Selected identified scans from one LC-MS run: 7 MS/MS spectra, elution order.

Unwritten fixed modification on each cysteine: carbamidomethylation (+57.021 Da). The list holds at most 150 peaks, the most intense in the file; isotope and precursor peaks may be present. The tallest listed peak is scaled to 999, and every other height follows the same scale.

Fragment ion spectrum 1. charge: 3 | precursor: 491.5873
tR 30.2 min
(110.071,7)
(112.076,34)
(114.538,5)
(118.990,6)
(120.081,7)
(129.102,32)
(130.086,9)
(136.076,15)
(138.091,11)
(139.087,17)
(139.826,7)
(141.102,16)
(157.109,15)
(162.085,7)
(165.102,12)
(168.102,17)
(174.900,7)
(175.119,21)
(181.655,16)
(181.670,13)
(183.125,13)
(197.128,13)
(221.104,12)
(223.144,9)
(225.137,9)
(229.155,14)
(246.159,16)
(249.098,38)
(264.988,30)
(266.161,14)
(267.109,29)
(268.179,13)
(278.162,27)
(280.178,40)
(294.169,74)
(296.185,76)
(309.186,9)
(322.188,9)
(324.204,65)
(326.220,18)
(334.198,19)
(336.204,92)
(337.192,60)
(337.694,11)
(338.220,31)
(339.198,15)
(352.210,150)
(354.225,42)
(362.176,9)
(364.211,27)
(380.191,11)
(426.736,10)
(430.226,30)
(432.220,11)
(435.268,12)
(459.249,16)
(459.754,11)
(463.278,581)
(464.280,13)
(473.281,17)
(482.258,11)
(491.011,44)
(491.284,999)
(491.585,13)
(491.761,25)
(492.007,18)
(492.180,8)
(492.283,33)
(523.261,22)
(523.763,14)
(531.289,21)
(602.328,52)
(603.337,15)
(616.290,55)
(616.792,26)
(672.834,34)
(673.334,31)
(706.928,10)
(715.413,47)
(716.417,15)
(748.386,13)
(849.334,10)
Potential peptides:
* KLADADADGRDVAR, probability 0.90
Modifications: none
Monoisotopic mass: 1471.7379 Da
Explained intensity: 10%
Protein match: Precorrin-4 C(11)-methyltransferase (cobM, P9WGB1)
Organism: Mycobacterium tuberculosis
Precursor neutral mass: 1471.740 Da
Assignments: 175.119 y1, 246.159 y2, 337.192 y6++, 430.226 y8++, 523.261 y10++, 616.290 y12++, 672.834 y13++, 157.109 y1-H2O, 482.258 b5-NH3, 337.694 y6++ 13C, 523.763 y10++ 13C, 616.792 y12++ 13C, 673.334 y13++ 13C
Further peaks fit a co-eluting peptide: EHIAVGEAR, charge 2, m/z 491.26; its peaks: 267.109 b2, 432.220 y4, 531.289 y5, 602.328 y6, 715.413 y7

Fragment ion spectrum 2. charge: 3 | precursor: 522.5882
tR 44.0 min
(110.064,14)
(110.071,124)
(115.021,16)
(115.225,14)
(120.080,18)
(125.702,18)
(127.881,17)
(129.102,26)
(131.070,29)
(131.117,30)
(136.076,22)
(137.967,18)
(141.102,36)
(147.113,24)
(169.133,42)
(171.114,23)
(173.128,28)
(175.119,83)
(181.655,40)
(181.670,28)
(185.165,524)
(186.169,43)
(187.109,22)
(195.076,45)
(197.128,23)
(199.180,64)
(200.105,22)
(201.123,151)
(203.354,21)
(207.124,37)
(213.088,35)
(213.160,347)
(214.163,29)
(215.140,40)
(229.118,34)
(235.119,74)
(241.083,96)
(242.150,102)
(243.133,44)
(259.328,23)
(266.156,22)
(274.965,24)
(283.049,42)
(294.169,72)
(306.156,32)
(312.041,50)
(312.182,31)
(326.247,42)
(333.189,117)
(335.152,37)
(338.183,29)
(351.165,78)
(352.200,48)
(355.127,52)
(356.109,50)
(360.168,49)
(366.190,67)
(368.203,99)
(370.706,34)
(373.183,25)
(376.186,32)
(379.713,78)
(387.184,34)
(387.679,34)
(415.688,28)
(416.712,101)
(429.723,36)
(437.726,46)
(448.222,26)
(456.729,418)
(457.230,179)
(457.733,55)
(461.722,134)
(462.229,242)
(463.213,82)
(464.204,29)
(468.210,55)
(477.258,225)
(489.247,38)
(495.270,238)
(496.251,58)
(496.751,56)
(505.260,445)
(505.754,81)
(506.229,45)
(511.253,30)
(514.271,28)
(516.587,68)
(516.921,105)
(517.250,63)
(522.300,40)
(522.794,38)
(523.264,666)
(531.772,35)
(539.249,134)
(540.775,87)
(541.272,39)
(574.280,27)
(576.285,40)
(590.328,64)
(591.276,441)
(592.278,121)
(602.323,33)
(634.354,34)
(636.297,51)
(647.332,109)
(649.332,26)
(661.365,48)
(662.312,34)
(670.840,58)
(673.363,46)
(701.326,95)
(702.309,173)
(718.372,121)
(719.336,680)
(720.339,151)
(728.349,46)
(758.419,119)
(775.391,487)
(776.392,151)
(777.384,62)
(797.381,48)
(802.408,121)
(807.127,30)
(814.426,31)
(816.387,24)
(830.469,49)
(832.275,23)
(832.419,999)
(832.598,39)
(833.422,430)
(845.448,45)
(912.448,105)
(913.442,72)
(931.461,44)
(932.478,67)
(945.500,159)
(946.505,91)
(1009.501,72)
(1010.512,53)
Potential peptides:
* QEDIAPHGAALQCR, probability 0.99
Modifications: only the fixed ones
Monoisotopic mass: 1564.7416 Da
Explained intensity: 26%
Protein match: Pyruvate carboxylase (pca, I6YEU0)
Organism: Mycobacterium tuberculosis
Precursor neutral mass: 1564.743 Da
Assignments: 175.119 y1, 335.152 y2, 463.213 y3, 576.285 y4, 647.332 y5, 718.372 y6, 775.391 y7, 912.448 y8, 456.729 y8++, 1009.501 y9, 505.260 y9++, 540.775 y10++, 448.222 y8-NH3++, 241.083 b2-NH3, 355.127 b3-H2O, 356.109 b3-NH3, 468.210 b4-H2O, 539.249 b5-H2O, 636.297 b6-H2O, 387.184 b7-H2O++, 387.679 b7-NH3++, 415.688 b8-H2O++, 516.587 parent-H2O+++, 516.921 parent-NH3+++, 200.105 int. GAA, 306.156 int. APH, 110.071 immonium H, 457.230 y8++ 13C, 457.733 y8++ 13C2, 776.392 y7 13C, 1010.512 y9 13C
Further peaks fit a co-eluting peptide: LSSPATLNSR, charge 2, m/z 523.29; its peaks: 201.123 b2, 590.328 y5, 661.365 y6, 758.419 y7, 845.448 y8, 932.478 y9

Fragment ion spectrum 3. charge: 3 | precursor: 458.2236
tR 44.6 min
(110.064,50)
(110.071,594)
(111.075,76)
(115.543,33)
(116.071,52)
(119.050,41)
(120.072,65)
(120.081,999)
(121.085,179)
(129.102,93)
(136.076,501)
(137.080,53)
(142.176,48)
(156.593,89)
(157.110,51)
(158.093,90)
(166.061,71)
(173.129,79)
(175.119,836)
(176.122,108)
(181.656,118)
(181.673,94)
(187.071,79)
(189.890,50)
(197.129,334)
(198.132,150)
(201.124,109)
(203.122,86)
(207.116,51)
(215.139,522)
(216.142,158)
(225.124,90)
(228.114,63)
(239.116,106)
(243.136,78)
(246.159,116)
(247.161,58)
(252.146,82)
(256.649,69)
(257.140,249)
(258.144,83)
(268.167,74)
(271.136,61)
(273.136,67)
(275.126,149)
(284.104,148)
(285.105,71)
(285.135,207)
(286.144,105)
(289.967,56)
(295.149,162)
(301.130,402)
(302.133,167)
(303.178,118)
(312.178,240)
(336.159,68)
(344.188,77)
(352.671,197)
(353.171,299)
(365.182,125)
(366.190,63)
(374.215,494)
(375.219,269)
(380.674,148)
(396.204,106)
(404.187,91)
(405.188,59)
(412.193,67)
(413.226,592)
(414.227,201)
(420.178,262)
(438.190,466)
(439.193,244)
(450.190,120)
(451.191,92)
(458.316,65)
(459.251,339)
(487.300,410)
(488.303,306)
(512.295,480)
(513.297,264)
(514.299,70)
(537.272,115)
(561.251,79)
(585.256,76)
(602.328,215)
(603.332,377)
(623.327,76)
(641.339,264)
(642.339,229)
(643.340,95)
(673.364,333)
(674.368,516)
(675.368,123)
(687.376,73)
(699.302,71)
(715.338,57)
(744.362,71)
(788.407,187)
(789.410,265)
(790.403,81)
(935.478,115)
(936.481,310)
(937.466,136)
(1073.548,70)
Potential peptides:
* YHHFFEVTHR, probability 0.99
Modifications: none
Monoisotopic mass: 1371.6473 Da
Explained intensity: 49%
Protein match: Cyclopropane mycolic acid synthase 3 (pcaA, P9WPB3)
Organism: Mycobacterium tuberculosis
Precursor neutral mass: 1371.649 Da
Assignments: 175.119 y1, 312.178 y2, 156.593 y2++, 413.226 y3, 207.116 y3++, 512.295 y4, 256.649 y4++, 641.339 y5, 788.407 y6, 935.478 y7, 301.130 b2, 438.190 b3, 585.256 b4, 157.110 y1-H2O, 158.093 y1-NH3, 295.149 y2-NH3, 396.204 y3-NH3, 623.327 y5-H2O, 420.178 b3-H2O, 273.136 a2, 173.129 int. VT-CO, 201.124 int. VT, 239.116 int. TH, 257.140 int. HF-CO, 275.126 int. HH, 285.135 int. HF, 110.071 immonium H, 120.081 immonium F, 136.076 immonium Y, 111.075 immonium H 13C, 121.085 immonium F 13C, 137.080 immonium Y 13C, 176.122 y1 13C, 258.144 int. HF-CO 13C, 302.133 b2 13C, 414.227 y3 13C, 439.193 b3 13C, 513.297 y4 13C, 514.299 y4 13C2

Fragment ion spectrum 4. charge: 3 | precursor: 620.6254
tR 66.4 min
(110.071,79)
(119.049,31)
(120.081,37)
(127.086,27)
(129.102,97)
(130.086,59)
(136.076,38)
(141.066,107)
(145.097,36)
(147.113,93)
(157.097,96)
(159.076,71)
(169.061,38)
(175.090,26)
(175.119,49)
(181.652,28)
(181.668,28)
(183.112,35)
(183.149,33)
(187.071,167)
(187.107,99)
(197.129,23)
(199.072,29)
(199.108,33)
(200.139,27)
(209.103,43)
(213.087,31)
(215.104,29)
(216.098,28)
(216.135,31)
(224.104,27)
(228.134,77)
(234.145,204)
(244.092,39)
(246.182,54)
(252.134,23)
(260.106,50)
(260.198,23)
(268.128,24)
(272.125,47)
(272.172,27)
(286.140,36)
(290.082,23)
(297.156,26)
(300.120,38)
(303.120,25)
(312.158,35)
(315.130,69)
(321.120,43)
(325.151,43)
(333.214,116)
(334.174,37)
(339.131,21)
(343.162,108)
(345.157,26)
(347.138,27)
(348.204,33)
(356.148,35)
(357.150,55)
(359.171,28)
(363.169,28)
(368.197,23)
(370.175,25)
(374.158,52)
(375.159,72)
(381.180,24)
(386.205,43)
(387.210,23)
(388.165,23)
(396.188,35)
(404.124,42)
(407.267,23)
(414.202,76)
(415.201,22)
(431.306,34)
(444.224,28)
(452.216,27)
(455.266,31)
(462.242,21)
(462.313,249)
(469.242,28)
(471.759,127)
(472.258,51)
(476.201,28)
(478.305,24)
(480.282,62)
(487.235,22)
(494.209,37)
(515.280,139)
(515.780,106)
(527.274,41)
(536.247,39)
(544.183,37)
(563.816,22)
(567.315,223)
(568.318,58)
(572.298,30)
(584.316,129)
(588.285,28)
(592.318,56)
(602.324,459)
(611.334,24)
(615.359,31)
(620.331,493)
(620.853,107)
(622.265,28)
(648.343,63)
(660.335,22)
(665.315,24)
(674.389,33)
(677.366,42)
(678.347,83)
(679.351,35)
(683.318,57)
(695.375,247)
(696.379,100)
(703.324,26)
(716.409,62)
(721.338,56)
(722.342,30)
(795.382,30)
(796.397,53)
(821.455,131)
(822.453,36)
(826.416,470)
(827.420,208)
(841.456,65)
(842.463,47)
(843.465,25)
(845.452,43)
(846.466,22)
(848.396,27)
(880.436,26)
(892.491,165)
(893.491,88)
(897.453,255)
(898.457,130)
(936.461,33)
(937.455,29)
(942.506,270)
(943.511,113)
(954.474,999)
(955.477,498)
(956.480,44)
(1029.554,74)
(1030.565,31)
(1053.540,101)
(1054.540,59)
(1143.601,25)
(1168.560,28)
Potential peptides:
* EGTNCENLPETHAFLK, probability 0.90
Modifications: only the fixed ones
Monoisotopic mass: 1858.8520 Da
Explained intensity: 13%
Protein match: Trehalose synthase/amylase TreS (treS, P9WQ19)
Organism: Mycobacterium tuberculosis
Precursor neutral mass: 1858.854 Da
Assignments: 147.113 y1, 260.198 y2, 407.267 y3, 478.305 y4, 615.359 y5, 716.409 y6, 845.452 y7, 942.506 y8, 471.759 y8++, 187.071 b2, 129.102 y1-H2O, 130.086 y1-NH3, 721.338 y12-NH3++, 169.061 b2-H2O, 544.183 b5-H2O, 159.076 a2, 110.071 immonium H, 120.081 immonium F, 472.258 y8++ 13C, 943.511 y8 13C
Further peaks fit a co-eluting peptide: ADVGAMQSFVSK, charge 2, m/z 620.31; its peaks: 234.145 y2, 286.140 b3, 333.214 y3, 343.162 b4, 414.202 b5, 480.282 y4, 567.315 y5, 695.375 y6, 826.416 y7, 897.453 y8, 954.474 y9, 1053.540 y10, 1168.560 y11

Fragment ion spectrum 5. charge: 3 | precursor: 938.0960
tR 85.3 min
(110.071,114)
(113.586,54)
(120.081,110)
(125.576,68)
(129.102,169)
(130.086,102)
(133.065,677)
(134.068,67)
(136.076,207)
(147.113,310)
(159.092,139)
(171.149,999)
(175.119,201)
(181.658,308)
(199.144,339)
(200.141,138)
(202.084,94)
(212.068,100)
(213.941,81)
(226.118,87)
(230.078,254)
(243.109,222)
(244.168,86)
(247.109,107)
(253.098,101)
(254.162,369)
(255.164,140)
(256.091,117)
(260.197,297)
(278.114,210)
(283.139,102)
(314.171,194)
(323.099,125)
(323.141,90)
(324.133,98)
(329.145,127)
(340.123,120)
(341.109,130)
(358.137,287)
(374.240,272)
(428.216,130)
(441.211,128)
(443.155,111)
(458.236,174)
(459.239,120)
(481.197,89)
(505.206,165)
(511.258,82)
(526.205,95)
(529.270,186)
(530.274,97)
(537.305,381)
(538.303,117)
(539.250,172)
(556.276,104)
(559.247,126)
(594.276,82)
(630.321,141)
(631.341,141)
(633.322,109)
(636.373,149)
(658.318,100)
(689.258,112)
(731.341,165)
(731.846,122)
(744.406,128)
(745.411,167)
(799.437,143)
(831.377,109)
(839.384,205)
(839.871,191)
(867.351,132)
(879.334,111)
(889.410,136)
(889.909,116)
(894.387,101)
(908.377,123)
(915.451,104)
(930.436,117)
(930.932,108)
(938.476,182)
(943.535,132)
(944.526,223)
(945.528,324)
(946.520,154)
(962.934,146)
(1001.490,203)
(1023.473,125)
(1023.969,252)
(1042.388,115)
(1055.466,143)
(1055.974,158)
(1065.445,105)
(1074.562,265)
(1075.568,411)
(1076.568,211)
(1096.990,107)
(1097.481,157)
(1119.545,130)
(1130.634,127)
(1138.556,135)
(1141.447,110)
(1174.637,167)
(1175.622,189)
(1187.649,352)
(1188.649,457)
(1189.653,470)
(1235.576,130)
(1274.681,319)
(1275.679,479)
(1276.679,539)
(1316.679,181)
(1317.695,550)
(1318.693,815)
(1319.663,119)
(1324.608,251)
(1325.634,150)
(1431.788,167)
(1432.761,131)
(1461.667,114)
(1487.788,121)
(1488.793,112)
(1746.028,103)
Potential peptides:
* VVDNQFWM(ox)VSEHGEHSDYVYNIK, probability 0.99
Modifications: oxidation on M8
Monoisotopic mass: 2811.2599 Da
Explained intensity: 31%
Protein match: Conserved protein (Rv1871c, P95144)
Organism: Mycobacterium tuberculosis
Precursor neutral mass: 2811.266 Da
Assignments: 147.113 y1, 260.197 y2, 374.240 y3, 537.305 y4, 636.373 y5, 799.437 y6, 1001.490 y8, 1138.556 y9, 1324.608 y11, 1461.667 y12, 731.341 y12++, 839.384 y14++, 1055.466 y17++, 199.144 b2, 314.171 b3, 428.216 b4, 556.276 b5, 889.410 b7, 129.102 y1-H2O, 130.086 y1-NH3, 1023.473 y17-CH4SO++, 539.250 b5-NH3, 171.149 a2, 324.133 int. EHG, 329.145 int. VDN, 340.123 int. HSD, 358.137 int. DNQ, 505.206 int. DNQF, 110.071 immonium H, 120.081 immonium F, 136.076 immonium Y, 159.092 immonium W, 731.846 y12++ 13C, 1023.969 y17-CH4SO++ 13C, 1055.974 y17++ 13C

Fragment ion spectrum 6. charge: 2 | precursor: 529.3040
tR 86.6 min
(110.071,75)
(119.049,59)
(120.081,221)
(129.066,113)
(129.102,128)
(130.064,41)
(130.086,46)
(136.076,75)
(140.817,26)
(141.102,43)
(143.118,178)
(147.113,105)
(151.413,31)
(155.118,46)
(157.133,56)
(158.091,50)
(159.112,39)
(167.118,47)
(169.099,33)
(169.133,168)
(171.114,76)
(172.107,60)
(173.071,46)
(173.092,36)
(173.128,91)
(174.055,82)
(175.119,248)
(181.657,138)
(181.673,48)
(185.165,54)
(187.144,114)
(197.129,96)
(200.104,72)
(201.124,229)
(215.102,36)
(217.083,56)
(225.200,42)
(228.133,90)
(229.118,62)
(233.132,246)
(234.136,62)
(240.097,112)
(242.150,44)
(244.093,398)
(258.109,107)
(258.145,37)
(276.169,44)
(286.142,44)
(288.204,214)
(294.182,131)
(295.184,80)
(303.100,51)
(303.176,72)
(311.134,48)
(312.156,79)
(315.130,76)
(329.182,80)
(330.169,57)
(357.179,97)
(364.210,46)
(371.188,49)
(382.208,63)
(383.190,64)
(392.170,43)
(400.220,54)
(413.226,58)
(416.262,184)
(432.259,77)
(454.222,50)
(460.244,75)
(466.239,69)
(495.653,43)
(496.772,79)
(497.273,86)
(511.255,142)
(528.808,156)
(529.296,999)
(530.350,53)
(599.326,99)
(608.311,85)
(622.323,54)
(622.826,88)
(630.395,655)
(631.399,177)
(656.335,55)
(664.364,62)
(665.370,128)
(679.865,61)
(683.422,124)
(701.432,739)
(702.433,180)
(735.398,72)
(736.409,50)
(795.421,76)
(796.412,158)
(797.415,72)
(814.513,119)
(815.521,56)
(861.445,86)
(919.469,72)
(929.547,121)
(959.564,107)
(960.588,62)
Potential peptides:
* GADLATLLQR, probability 0.99
Modifications: none
Monoisotopic mass: 1056.5928 Da
Explained intensity: 31%
Protein match: Sensor protein KdpD (kdpD, P9WGL3)
Organism: Mycobacterium tuberculosis
Precursor neutral mass: 1056.593 Da
Assignments: 175.119 y1, 303.176 y2, 416.262 y3, 630.395 y5, 701.432 y6, 814.513 y7, 929.547 y8, 129.066 b2, 244.093 b3, 357.179 b4, 158.091 y1-NH3, 683.422 y6-H2O, 511.255 b6-H2O, 329.182 a4, 631.399 y5 13C, 702.433 y6 13C, 815.521 y7 13C

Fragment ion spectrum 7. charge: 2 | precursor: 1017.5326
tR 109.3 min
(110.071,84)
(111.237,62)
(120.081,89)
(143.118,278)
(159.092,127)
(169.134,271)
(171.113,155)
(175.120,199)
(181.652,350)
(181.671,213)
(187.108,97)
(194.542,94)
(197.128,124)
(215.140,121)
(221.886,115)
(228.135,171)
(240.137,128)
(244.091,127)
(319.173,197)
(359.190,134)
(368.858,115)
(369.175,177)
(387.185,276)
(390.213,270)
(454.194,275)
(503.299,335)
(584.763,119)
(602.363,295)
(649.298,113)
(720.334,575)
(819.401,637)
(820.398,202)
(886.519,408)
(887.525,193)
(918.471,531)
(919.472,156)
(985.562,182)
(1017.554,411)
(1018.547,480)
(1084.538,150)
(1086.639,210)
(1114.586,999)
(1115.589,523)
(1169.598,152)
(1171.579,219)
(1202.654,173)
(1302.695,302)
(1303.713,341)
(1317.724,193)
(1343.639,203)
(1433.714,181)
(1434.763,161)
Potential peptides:
* LGSELTMTDTVGQVVLGWK, probability 0.90
Modifications: none
Monoisotopic mass: 2033.0503 Da
Explained intensity: 26%
Protein match: Immunogenic protein MPT63 (mpt63, P9WIP1)
Organism: Mycobacterium tuberculosis
Precursor neutral mass: 2033.051 Da
Assignments: 390.213 y3, 503.299 y4, 602.363 y5, 886.519 y8, 1086.639 y10, 1302.695 y12, 171.113 b2, 387.185 b4, 240.137 b3-H2O, 369.175 b4-H2O, 143.118 a2, 359.190 a4, 159.092 immonium W, 887.525 y8 13C

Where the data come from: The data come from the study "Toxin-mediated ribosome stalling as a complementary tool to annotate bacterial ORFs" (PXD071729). The biological material was derived from Mycobacterium tuberculosis H37Rv. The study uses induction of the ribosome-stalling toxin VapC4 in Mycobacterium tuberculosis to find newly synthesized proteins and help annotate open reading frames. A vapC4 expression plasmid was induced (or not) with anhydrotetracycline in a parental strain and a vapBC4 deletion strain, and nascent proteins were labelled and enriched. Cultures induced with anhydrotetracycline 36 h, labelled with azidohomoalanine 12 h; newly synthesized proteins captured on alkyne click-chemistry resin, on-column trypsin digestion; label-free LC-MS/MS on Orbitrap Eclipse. The sample was digested using trypsin. Spectrometer: Orbitrap Eclipse.